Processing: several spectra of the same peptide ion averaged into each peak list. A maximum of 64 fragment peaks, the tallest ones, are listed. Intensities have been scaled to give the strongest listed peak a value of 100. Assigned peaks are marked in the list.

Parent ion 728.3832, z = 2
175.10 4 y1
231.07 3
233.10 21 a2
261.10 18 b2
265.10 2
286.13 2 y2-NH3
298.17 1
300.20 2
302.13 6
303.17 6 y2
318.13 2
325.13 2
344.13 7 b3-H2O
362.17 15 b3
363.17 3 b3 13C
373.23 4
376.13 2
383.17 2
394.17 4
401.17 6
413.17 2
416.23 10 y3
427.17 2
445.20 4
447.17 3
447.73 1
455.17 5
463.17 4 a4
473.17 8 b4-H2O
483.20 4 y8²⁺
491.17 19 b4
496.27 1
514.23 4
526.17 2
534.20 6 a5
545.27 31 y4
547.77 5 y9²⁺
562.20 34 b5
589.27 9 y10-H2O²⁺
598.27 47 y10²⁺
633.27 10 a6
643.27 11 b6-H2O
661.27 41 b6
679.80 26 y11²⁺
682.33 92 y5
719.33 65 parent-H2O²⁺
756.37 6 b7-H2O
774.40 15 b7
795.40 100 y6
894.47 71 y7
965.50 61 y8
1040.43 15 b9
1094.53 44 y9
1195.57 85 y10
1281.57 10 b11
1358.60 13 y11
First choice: PYTEAVIHEIQR - secure
Formula: C65H102N18O20
Cleavages seen: 11 of 11

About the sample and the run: The sample comes from Rattus norvegicus. Fragmentation mode: CID. The fragment scans are low resolution (about ±0.5 m/z).